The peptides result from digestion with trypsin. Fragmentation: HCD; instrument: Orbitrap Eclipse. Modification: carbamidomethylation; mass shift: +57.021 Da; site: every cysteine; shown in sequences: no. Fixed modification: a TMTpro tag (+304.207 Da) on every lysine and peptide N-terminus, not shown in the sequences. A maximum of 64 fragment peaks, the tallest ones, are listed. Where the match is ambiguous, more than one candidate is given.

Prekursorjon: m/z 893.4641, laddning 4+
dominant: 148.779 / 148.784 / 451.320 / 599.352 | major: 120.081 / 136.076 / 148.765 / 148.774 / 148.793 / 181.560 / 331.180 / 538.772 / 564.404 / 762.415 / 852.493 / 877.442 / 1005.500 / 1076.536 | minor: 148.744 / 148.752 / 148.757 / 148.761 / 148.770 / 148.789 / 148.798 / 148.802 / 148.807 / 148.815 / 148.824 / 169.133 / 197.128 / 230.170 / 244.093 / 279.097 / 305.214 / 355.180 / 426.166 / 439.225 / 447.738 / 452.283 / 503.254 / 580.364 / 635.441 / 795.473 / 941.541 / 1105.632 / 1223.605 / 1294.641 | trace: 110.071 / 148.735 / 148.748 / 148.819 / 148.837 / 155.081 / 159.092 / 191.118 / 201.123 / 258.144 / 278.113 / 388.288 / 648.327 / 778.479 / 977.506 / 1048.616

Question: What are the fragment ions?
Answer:
y1: 451.32
y2: 564.40
y3: 635.44
y4: 795.47
y5: 852.49
y7: 1048.62
y8: 1105.63
b1: 452.28
b2: 599.35
b3: 762.42
b4: 877.44
b5: 1005.50
b6: 1076.54
b7: 1223.61
b8: 1294.64
a5: 977.51
GP internal: 155.08
PV-CO internal: 169.13
PV internal: 197.13
DQ internal: 244.09
SGL internal: 258.14
YGG internal: 278.11
YD internal: 279.10
FYD internal: 426.17
imm F: 120.08
imm Y: 136.08
intact tag: 305.21

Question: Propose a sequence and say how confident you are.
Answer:
- FFYDQAFAIYGGVSGLYDFGPVGCALK (99%)

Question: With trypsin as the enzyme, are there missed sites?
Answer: No missed cleavages.

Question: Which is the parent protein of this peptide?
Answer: Glycine--tRNA ligase (GARS1, P41250), residues 132 to 158.